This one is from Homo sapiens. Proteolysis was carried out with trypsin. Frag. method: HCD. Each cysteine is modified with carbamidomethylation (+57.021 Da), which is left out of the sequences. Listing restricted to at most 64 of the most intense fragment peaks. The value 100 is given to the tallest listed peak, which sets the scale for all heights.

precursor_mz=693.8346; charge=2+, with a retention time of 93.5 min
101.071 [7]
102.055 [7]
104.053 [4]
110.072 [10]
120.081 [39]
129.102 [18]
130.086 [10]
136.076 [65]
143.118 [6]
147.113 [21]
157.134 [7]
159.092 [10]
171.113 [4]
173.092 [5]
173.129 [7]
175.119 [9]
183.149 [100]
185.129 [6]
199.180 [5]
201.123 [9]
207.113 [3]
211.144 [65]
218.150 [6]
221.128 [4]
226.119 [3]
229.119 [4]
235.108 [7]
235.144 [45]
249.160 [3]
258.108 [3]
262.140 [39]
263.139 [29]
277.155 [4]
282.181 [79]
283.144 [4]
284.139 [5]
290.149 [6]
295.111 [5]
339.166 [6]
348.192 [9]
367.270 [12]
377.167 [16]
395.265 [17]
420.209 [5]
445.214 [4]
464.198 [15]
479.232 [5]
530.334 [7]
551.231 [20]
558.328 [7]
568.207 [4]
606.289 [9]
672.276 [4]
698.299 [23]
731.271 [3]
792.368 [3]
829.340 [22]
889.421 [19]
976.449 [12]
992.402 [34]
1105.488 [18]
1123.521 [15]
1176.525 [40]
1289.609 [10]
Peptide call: PLALYMFSSN(+0.98)DK [very strong]
Elemental formula: C63H95N13O20S | Share of listed intensity explained: 73% | Measured neutral mass: 1385.655 Da | Order not shown by the fragments: none
Peak identities:
- imm(M), 104.053
- imm(F), 120.081
- y(1)-H2O, 129.102
- y(1)-NH3, 130.086
- imm(Y), 136.076
- y(1), 147.113
- LA-CO internal, 157.134
- a(2), 183.149
- LA internal, 185.129
- FS-CO internal, 207.113
- b(2), 211.144
- FS internal, 235.108
- LY-CO internal, 249.160
- y(2), 262.140
- LY internal, 277.155
- b(3), 282.181
- YM internal, 295.111
- ALY internal, 348.192
- a(4), 367.270
- y(3), 377.167
- b(4), 395.265
- y(4), 464.198
- ALYM internal, 479.232
- a(5), 530.334
- y(5), 551.231
- b(5), 558.328
- y(6), 698.299
- y(7), 829.340
- y(8), 992.402
- y(9), 1105.488
- y(10), 1176.525
- y(11), 1289.609